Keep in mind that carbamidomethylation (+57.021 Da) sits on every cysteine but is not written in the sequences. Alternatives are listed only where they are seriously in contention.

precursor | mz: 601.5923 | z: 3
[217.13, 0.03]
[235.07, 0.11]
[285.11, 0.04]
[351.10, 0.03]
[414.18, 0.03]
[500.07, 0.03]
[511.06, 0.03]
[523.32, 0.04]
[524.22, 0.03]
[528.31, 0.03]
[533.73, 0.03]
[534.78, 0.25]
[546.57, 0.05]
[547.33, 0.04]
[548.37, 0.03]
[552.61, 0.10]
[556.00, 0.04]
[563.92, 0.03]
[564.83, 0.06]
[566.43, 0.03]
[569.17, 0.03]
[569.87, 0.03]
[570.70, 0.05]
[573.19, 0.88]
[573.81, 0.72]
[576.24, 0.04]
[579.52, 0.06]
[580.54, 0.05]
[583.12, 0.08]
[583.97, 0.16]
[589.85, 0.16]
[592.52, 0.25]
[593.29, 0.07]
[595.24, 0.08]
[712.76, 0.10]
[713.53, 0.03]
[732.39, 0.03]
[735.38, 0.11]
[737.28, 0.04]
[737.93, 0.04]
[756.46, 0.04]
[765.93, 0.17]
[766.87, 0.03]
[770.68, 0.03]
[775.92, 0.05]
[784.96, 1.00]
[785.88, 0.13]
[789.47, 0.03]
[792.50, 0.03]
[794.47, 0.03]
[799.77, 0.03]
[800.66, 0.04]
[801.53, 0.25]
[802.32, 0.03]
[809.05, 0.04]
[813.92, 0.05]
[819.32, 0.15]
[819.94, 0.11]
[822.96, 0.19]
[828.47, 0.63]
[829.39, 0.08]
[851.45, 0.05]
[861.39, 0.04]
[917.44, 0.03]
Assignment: TGGYGSHSEVQHNDVSE
Confidence in the match: 0.99
Modified residues: none | Formula: C73H107N23O31 | Calculated mass: 1801.7503 Da | Precursor mass error: +2.6 ppm | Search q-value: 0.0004 | Neutral mass: 1801.755 Da | Termini: one end was not made by the enzyme | Order taken from the database: G5-S6, H7-D14, S16-E17
Marked peaks:
ion	m/z
y_2	235.07
y_13^2	712.76
y_14^2	794.47
y_15^2	822.96
y_16^2	851.45
b_6	523.32
b_14^2	735.38
b_15^2	784.96
y_2-H2O	217.13
b_16-H2O^2	819.32
b_11^2 or b_16^3	552.61
y_7 or b_16^2	828.47

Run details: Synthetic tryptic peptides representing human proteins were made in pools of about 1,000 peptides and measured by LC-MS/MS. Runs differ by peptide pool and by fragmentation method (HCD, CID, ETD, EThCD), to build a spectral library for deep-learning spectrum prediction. Recorded for this sample: run type: standard; material: synthetic tryptic peptide pool. Acquisition: CID on Orbitrap Fusion ETD. Low-resolution MS/MS; allow 0.5 m/z on fragment masses. Source: synthetic peptides.